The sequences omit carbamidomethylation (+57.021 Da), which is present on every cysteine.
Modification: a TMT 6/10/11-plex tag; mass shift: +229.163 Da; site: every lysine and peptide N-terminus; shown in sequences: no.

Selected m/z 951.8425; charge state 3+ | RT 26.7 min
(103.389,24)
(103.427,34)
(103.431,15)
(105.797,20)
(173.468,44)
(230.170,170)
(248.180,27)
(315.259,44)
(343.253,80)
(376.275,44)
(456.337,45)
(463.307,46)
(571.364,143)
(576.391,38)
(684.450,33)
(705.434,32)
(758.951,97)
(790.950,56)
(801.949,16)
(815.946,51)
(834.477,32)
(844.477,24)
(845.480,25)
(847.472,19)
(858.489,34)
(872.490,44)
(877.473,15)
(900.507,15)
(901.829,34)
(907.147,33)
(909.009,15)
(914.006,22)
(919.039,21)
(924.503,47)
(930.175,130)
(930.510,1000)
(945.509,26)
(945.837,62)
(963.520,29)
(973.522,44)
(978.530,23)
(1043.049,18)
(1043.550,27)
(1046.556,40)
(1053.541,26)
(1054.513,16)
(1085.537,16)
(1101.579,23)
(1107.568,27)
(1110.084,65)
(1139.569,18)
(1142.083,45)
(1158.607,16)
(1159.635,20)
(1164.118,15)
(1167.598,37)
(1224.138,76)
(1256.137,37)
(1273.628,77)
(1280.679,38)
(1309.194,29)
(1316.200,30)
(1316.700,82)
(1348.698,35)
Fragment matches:
230.170 → tag ion
315.259 → a1
343.253 → b1
376.275 → y1
456.337 → b2
463.307 → y2
571.364 → b3
576.391 → y3
684.450 → b4
705.434 → y4
758.951 → y9-CH4SO²⁺
790.950 → y9²⁺
815.946 → b10²⁺
834.477 → y5
844.477 → b5
845.480 → b5 13C
872.490 → b11²⁺
930.510 → parent-CH4SO³⁺
945.509 → y6-H2O
945.837 → parent-H2O³⁺
963.520 → y6
973.522 → b6
1046.556 → y7-CH4SO
1053.541 → y14-CH4SO²⁺
1085.537 → y14²⁺
1101.579 → b7
1110.084 → y15-CH4SO²⁺
1139.569 → b15²⁺
1142.083 → y15²⁺
1158.607 → b8
1159.635 → y8-CH4SO
1224.138 → y17-CH4SO²⁺
1256.137 → y17²⁺
1273.628 → b9
Sequence: IIDICEQGDKLM[Oxidation]EEELSK, 0.99
PTMs: oxidation on M12
Intensity explained: 74%
Bonds covered: 17 of 17
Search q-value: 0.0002
Protein's organism: Chaetomium thermophilum
Residues whose order the peaks leave open: none

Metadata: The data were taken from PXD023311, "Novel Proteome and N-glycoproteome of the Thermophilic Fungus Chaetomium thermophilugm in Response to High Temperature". The biological source of the sample is Thermochaetoides thermophila. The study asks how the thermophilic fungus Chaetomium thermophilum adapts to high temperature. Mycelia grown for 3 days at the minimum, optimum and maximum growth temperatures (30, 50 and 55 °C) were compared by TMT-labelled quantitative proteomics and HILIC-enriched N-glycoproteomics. The sample: strain: CGMCC 3.17990; material: mycelium; medium: CCM medium; time: 3 days growth; temperature: 30, 50 and 55 °C mixed in one TMT set; fraction: 9. Enzymatic digestion was performed using trypsin. MS instrument: Q Exactive Plus | fragmentation: HCD.